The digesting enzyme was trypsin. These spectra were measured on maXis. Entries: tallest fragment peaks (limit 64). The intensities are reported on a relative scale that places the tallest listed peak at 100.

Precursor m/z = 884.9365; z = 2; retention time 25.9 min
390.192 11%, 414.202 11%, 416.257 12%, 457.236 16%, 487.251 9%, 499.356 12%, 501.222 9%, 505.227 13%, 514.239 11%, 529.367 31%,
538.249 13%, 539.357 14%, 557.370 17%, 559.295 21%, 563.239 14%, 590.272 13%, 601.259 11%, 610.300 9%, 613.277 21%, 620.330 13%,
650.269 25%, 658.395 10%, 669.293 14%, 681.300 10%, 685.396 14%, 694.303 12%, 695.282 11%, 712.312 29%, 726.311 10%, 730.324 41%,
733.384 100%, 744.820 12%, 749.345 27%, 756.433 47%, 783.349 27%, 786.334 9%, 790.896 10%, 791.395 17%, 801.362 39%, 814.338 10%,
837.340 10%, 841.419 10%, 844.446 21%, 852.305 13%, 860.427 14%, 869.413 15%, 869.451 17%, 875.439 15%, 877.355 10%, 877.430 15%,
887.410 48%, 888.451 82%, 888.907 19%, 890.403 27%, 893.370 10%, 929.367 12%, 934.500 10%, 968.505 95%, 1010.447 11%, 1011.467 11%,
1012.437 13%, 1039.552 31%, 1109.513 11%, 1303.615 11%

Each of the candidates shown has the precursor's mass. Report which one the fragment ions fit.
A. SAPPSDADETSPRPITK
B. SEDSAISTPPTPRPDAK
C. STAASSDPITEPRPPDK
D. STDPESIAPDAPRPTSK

Option D. The b and y ions that match come to 1 for A, 1 for B, 3 for C and 10 for D.

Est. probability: 0.99
Fragment assignments: 685.396 -> y6, 756.433 -> y7, 968.505 -> y9, 1039.552 -> y10, 620.330 -> y12^2+, 733.384 -> y14^2+, 790.896 -> y15^2+, 841.419 -> y16^2+, 730.324 -> b7, 801.362 -> b8, 712.312 -> b7-H2O, 783.349 -> b8-H2O, 791.395 -> y15^2+ isotope